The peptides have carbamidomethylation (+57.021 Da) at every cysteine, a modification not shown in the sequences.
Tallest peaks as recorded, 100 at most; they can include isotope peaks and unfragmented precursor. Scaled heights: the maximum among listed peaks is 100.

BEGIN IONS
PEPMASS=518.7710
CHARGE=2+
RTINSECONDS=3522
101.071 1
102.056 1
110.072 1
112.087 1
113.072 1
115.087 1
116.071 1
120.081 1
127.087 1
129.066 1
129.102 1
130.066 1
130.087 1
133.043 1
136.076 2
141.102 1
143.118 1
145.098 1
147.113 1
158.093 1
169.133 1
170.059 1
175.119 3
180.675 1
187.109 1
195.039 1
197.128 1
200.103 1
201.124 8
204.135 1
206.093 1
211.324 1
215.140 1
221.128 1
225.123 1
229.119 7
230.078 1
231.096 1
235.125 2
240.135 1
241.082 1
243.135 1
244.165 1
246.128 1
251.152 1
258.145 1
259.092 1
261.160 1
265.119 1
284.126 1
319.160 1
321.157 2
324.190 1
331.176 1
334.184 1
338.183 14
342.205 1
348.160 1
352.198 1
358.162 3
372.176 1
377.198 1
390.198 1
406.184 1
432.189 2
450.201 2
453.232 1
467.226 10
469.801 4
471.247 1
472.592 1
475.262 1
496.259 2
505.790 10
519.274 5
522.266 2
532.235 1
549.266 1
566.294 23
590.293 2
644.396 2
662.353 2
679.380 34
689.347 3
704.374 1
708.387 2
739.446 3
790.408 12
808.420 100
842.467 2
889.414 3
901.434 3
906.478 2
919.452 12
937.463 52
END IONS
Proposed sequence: VEELVEYR
P(correct): 0.99
Theoretical neutral mass: 1035.5237 Da; Mass error: +3.6 ppm; Matched intensity: 80%; Cleavages seen: 7 of 7; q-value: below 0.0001; Source protein: Nucleolar protein NOP5, putative (BN1205_043760, B9QF67); Location: 265-272; Order not shown by the fragments: none
Fragment matches: 808.420: y6; 937.463: y7; 679.380: y5; 566.294: y4; 338.183: y2; 919.452: y7-H2O; 790.408: y6-H2O; 467.226: y3; 201.124: a2; 229.119: b2; 358.162: b3; 175.119: y1; 321.157: y2-NH3; 450.201: y3-NH3; 662.353: y5-NH3; 136.076: imm(Y); 549.266: y4-NH3; 259.092: internal EE; 372.176: internal EEL; 471.247: b4; 158.093: y1-NH3; 243.135: internal EL; 453.232: b4-H2O; 215.140: internal EL-CO; 241.082: internal EE-H2O; 324.190: internal ELV-H2O; 102.056: imm(E); 342.205: internal ELV; 225.123: internal EL-H2O; 231.096: internal EE-CO; 112.087: imm(R-NH3)

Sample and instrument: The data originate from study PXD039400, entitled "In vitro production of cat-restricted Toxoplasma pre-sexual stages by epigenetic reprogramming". Species listed for the study: Homo sapiens and Toxoplasma gondii RH. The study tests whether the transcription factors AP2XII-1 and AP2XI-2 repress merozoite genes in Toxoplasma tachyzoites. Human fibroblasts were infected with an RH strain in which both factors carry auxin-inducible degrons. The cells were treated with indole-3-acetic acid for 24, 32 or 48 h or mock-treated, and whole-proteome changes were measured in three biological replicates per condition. The sample: strain: RH AP2XII-1 mAID / AP2XI-2 mAID; material: infected human foreskin fibroblast cells; genotype: AP2XII-1 and AP2XI-2 conditional double knockdown (auxin-inducible degron); treatment: indole-3-acetic acid (AP2 depletion); time: 48 h; medium: DMEM with 10% fetal bovine serum. Proteins were cut into peptides with trypsin. MS/MS acquired on Q Exactive HF.